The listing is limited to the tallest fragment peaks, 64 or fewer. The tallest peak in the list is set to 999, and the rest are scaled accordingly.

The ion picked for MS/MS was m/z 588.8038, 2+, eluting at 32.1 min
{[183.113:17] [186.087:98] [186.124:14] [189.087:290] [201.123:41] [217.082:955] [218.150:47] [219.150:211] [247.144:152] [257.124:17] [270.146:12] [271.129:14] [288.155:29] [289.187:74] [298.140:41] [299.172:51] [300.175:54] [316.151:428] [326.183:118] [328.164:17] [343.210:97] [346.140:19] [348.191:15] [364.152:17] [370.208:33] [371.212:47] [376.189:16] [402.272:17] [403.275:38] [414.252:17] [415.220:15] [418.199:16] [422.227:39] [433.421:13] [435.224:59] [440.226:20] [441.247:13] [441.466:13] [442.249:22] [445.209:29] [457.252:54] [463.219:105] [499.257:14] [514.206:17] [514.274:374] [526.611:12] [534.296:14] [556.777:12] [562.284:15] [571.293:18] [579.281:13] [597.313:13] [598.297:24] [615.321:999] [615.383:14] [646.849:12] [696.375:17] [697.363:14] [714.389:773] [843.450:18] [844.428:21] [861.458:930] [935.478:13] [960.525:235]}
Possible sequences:
1. SEVFVTGNPAR [confident]
Modified residues: none | Chemical formula: C51H81N15O17 | Calculated mass: 1175.5935 Da | Error: -0.4 ppm | Source protein: UDP-N-acetylglucosamine--N-acetylmuramyl-(pentapeptide) pyrophosphoryl-undecaprenol N-acetylglucosamine transferase (murG, Q8KGD4) | Measured neutral mass: 1175.593 Da
Ions assigned: internal VT-H2O = 183.113 | a2 = 189.087 | internal VT = 201.123 | b2 = 217.082 | internal VF-CO = 219.150 | internal VF = 247.144 | a3 = 288.155 | b3-H2O = 298.140 | b3 = 316.151 | y3-NH3 = 326.183 | y3 = 343.210 | internal FVT = 348.191 | internal EVF = 376.189 | y8-H2O++ = 422.227 | a4 = 435.224 | y4-NH3 = 440.226 | b4-H2O = 445.209 | y4 = 457.252 | b4 = 463.219 | y5 = 514.274 | a5 = 534.296 | b5 = 562.284 | y6-H2O = 597.313 | y6-NH3 = 598.297 | y6 = 615.321 | y7-H2O = 696.375 | y7-NH3 = 697.363 | y7 = 714.389 | y8-H2O = 843.450 | y8-NH3 = 844.428 | y8 = 861.458 | y9 = 960.525

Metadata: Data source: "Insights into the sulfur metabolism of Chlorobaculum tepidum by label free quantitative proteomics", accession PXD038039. The sample was obtained from Chlorobaculum tepidum TLS. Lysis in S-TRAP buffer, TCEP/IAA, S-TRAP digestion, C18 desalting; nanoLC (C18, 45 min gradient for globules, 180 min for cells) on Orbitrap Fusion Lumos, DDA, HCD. The sample: material: extracellular sulfur globules; time: 40 hours post incubation. The protease here was trypsin. The technique used to fragment the peptides was HCD.